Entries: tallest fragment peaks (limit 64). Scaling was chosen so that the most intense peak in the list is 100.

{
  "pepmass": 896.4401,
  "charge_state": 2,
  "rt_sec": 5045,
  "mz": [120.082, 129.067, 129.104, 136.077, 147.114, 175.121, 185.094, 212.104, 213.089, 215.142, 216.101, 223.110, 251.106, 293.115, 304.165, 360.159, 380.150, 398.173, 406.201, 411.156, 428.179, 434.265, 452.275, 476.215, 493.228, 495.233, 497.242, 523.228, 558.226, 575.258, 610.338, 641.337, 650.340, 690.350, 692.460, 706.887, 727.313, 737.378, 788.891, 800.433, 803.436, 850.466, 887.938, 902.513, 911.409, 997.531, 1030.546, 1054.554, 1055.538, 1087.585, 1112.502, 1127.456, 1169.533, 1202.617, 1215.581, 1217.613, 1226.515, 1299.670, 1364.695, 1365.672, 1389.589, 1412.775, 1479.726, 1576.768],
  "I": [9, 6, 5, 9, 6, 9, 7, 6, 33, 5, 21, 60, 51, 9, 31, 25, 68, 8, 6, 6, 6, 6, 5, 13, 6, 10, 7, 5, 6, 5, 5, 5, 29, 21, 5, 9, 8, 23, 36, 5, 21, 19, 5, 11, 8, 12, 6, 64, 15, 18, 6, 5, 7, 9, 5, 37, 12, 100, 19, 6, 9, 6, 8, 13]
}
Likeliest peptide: TNPDFYGFISSESSIK - 99%
Monoisotopic mass: 1790.8363 Da
Error: +16.4 ppm
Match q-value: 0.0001
Observed mass: 1790.866 Da
Labelled peaks: 120.082 (imm(F)), 129.104 (y1-H2O), 136.077 (imm(Y)), 147.114 (y1), 216.101 (b2), 360.159 (PDF internal), 411.156 (b4-NH3), 428.179 (b4), 434.265 (y4), 523.228 (PDFY internal), 558.226 (b5-NH3), 575.258 (b5), 650.340 (y6), 727.313 (PDFYGF internal), 737.378 (y7), 788.891 (y14²⁺), 850.466 (y8), 997.531 (y9), 1054.554 (y10), 1217.613 (y11), 1364.695 (y12), 1479.726 (y13), 1576.768 (y14)

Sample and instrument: Proteolysis: trypsin. These are HCD spectra acquired on Orbitrap Fusion.